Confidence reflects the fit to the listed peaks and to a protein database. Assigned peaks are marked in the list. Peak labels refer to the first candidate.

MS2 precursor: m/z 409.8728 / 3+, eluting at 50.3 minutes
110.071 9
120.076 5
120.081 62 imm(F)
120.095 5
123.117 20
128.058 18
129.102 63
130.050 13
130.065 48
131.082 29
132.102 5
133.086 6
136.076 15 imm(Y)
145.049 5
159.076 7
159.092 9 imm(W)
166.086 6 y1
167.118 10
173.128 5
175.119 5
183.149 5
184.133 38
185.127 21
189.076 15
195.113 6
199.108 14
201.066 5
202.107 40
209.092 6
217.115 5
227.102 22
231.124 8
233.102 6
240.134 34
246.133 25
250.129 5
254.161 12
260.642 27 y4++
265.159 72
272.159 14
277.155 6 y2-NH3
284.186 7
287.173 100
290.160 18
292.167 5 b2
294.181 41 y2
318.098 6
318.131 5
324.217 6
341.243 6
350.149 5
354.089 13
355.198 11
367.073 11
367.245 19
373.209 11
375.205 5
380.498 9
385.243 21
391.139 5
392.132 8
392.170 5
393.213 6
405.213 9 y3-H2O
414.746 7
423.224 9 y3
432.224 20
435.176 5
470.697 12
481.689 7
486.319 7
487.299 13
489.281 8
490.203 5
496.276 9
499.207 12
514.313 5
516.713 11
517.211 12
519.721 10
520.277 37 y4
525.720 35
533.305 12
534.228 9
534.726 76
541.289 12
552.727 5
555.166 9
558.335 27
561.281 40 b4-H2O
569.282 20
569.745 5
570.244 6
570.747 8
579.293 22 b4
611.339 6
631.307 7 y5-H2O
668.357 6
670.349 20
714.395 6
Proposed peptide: KYWTEPEKF
Estimated confidence: almost certain
Other candidates: nothing close
Modified residues: none | Elemental formula: C60H82N12O16 | Monoisotopic mass: 1226.5972 Da | Error: -0.5 ppm | Matched intensity: 19% | Bond coverage: 6 of 8 | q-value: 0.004 | Precursor neutral mass: 1226.597 Da | Order taken from the database: K1-Y2, W3-T4

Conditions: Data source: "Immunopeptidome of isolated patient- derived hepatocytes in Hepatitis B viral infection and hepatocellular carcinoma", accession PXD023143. The biological source of the sample is Homo sapiens. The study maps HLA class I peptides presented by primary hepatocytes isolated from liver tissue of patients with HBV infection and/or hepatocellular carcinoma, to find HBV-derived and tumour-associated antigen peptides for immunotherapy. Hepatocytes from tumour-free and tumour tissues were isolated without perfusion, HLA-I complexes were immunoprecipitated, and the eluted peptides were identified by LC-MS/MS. Data were acquired on peptides that had not been treated with a protease. The measurements used Orbitrap Fusion Lumos as the mass spectrometer and HCD for fragmentation.